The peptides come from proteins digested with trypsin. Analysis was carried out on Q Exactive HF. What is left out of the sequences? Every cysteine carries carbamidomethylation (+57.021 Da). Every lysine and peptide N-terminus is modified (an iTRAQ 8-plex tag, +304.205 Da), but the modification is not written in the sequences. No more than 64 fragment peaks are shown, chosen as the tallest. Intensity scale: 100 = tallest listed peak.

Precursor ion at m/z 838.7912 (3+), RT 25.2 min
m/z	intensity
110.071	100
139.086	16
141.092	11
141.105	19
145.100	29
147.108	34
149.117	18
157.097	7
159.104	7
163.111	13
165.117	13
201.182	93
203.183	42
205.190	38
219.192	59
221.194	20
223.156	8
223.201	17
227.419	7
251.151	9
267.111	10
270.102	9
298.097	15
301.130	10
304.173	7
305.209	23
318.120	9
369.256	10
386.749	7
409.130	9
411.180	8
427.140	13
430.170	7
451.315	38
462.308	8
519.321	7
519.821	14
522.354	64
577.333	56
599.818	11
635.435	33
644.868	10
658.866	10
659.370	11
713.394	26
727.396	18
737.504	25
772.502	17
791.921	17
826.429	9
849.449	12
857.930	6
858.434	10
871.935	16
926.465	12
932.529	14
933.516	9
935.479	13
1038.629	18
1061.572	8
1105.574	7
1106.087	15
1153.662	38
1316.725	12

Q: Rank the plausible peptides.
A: KSVDDYHECHLAK [0.99]

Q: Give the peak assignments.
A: immonium H (110.071) | HL-CO internal (223.156) | HL internal (251.151) | CH-CO internal (270.102) | CH internal (298.097) | YH internal (301.130) | intact tag (305.209) | b1^2+ (369.256) | y4^2+ (386.749) | HEC-H2O internal (409.130) | CHL internal (411.180) | HEC internal (427.140) | YHE internal (430.170) | y1 (451.315) | b3^2+ (462.308) | b4^2+ (519.821) | y2 (522.354) | b5^2+ (577.333) | y7^2+ (599.818) | y3 (635.435) | b6^2+ (658.866) | b6^2+ iso1 (659.370) | b7^2+ (727.396) | b1 (737.504) | y4 (772.502) | b8^2+ (791.921) | b9^2+ (871.935) | y5 (932.529) | b4 (1038.629) | y6 (1061.572) | b5 (1153.662) | b6 (1316.725)